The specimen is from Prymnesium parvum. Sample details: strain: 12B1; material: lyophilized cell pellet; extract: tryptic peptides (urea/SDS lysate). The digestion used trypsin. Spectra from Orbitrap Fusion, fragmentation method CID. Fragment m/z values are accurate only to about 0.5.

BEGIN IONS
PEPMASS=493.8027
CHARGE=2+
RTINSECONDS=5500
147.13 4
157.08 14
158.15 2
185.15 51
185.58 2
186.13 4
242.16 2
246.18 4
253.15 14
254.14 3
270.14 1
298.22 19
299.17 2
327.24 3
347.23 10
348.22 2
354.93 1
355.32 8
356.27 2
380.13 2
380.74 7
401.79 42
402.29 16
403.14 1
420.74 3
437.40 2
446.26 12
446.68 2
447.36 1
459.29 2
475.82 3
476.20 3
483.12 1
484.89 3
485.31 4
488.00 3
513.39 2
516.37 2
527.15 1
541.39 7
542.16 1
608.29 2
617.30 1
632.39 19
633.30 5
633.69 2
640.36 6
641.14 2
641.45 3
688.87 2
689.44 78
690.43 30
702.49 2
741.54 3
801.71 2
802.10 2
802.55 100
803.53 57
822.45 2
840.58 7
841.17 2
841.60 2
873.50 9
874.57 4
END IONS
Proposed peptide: LAIGWVTVK [99%]
Modifications: none
Calculated monoisotopic mass: 985.5961 Da
Precursor error: -5.3 ppm
Matched intensity: 82%
Bond coverage: 8 of 8
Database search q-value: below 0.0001
Protein match: Annexin (AB1Y20_001796, A0AB34KEK0)
Taxon: Prymnesium parvum
Measured neutral mass: 985.591 Da
Order taken from the database: none
Annotated peaks: 147.13 y1, 246.18 y2, 347.23 y3, 446.26 y4, 632.39 y5, 689.44 y6, 802.55 y7, 401.79 y7++, 873.50 y8, 185.15 b2, 298.22 b3, 355.32 b4, 541.39 b5, 640.36 b6, 741.54 b7, 840.58 b8, 157.08 a2, 327.24 a4, 484.89 p-H2O++, 356.27 b4 isotope, 633.30 y5 isotope, 690.43 y6 isotope, 803.53 y7 isotope, 874.57 y8 isotope